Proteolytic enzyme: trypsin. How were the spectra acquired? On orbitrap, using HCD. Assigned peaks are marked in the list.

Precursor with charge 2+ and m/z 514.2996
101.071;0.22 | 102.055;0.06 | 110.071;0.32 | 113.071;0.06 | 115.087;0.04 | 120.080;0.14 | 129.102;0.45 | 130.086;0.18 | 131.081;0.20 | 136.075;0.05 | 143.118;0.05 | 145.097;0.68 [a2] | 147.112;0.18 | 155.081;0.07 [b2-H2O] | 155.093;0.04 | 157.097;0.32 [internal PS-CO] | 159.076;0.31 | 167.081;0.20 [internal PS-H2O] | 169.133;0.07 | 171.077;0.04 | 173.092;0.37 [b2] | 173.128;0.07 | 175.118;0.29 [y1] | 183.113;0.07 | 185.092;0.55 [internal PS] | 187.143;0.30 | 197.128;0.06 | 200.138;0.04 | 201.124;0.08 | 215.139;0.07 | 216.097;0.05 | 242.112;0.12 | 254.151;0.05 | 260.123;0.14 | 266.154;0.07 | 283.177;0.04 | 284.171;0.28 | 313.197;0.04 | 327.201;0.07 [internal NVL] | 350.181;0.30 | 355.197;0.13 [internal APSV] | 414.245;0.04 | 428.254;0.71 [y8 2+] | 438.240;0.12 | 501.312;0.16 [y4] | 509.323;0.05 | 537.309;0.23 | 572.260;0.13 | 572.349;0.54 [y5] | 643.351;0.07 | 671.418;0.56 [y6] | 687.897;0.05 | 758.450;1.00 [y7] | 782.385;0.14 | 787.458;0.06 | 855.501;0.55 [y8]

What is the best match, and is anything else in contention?
TAPSVANVLR
Match probability: 99%
Close rivals: none close

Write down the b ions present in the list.
b2.

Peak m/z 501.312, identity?
The annotation at m/z 501.312 is y4, which stands for the last 4 residues (NVLR), charge 1+.